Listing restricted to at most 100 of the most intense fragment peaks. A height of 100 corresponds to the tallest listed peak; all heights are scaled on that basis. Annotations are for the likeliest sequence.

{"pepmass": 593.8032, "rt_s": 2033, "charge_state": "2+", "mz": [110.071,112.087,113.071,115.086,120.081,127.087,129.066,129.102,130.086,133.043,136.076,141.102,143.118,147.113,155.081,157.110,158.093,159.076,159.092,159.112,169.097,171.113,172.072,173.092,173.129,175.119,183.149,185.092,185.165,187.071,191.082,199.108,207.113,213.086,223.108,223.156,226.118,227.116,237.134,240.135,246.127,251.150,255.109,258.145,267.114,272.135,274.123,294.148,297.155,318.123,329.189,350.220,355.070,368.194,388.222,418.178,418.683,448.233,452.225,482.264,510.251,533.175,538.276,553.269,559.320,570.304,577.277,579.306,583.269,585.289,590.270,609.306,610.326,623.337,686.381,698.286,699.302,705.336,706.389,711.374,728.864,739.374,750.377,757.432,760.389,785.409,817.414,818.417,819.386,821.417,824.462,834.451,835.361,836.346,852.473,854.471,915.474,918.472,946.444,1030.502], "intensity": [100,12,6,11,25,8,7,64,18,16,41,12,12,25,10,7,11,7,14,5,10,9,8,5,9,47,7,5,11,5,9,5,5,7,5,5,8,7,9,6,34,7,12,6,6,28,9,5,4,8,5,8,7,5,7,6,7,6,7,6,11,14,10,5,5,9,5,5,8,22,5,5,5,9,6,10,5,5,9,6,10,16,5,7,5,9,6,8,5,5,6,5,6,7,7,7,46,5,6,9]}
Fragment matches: y1 175.12; y7 915.47; b2 272.14; precursor-NH3(2+) 585.29; b6 739.37; immonium C(cam) 133.04; immonium R-NH3 112.09; b2-NH3 255.11; y1-NH3 158.09; y8 1030.50; y2-NH3 318.12; y6 818.42; y1-H2O 157.11; a6 711.37; y3 448.23; y4 577.28; y5 705.34; b7-H2O 834.45; b5 610.33; b5-NH3(2+) 297.16
Assignment: RDPLQEIC[Carbamidomethyl]R
Certainty: confident
Intensity explained: 25%
Protein: Phosphoglucomutase 2 like 1 (PGM2L1, G1SPH6)
Residues: 229-237
Protein's organism: Oryctolagus cuniculus
Precursor neutral mass: 1185.592 Da
Order not fixed by the main ion series: I7-C8

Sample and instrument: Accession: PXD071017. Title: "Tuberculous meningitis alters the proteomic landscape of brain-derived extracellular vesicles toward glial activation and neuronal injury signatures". Species of origin: Oryctolagus cuniculus. Conditions of this sample: material: brain-derived extracellular vesicles. Proteins were digested with trypsin. Instrument used: Orbitrap Exploris 240.